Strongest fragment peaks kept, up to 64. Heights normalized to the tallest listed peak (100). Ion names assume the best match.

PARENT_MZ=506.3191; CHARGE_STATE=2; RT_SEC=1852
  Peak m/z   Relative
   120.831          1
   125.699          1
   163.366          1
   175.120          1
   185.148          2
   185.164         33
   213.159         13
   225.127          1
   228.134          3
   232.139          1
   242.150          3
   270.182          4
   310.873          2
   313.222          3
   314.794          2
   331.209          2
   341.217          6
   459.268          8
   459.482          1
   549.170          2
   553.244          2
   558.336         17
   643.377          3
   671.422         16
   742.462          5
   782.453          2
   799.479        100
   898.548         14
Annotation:
y1 +R 175.12
y2 +G 232.14
y3 +V 331.21
y4 +Q 459.27
y5 +V 558.34
y6 +L 671.42
y7 +A 742.46
y8 +G 799.48
y9 +V 898.55
b2 +IV 213.16
b3 +G 270.18
b4 +A 341.22
y8-NH3 782.45
a2 185.16
a4 313.22
VQ internal 228.13
GAL internal 242.15
Best candidate: IVGALVQVGR (confident)
PTMs: none; Chemical formula: C45H82N14O12; Theoretical neutral mass: 1010.6237 Da; Matched intensity: 93%; Bonds covered: 9 of 9; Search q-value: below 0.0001; Protein: tRNA pseudouridine synthase A (truA, A0A0D8FX01); Protein positions: 210-219; Organism: Ferrimicrobium acidiphilum; Stretches of unproven order: none

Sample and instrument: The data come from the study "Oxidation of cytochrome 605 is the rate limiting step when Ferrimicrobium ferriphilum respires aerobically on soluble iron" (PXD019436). Derived from Ferrimicrobium acidiphilum DSM 19497. Experimental condition: strain: DSM 19497; material: cells. Enzyme: trypsin. Instrument and fragmentation method: Orbitrap Fusion, HCD.